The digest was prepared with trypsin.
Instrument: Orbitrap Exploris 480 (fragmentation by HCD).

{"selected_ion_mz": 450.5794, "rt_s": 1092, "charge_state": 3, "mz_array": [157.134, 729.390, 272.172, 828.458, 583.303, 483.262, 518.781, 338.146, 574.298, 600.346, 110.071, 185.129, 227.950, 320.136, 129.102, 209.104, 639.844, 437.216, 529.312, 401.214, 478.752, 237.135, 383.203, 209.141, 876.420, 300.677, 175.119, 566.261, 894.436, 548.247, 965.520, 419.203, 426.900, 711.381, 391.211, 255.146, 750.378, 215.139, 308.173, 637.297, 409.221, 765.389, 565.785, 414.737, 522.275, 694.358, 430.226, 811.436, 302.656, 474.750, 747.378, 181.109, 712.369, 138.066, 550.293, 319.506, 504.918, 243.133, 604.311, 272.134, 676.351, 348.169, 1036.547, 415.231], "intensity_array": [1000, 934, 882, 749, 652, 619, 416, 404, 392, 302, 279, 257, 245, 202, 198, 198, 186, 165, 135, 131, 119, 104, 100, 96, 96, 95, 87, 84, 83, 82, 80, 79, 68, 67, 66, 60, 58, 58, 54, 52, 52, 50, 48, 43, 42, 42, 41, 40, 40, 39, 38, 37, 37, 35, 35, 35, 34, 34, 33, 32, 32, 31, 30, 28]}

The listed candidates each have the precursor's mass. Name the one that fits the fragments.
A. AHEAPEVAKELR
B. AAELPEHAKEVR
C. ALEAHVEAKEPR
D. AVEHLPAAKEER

ALEAHVEAKEPR, choice C. Series b and y, matched ions: 4 for A, 4 for B, 17 for C and 4 for D.

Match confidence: 99%
Annotation: 110.071 is imm(H) | 157.134 is a2 | 175.119 is y1 | 181.109 is internal-AH-CO | 185.129 is b2 | 209.104 is internal-AH | 209.141 is internal-HV-CO | 215.139 is internal-LE-CO | 237.135 is internal-HV | 243.133 is internal-LE | 255.146 is y2-NH3 | 272.172 is y2 | 300.677 is y5^2+ | 308.173 is internal-AHV | 320.136 is internal-EAH-H2O | 338.146 is internal-EAH | 383.203 is y3-H2O | 401.214 is y3 | 414.737 is y7^2+ | 426.900 is y11^3+ | 437.216 is internal-EAHV | 474.750 is y8-NH3^2+ | 483.262 is y8^2+ | 518.781 is y9^2+ | 529.312 is y4 | 574.298 is y10-H2O^2+ | 583.303 is y10^2+ | 600.346 is y5 | 639.844 is y11^2+ | 711.381 is y6-H2O | 712.369 is y6-NH3 | 729.390 is y6 | 750.378 is b7 | 811.436 is y7-NH3 | 828.458 is y7 | 965.520 is y8 | 1036.547 is y9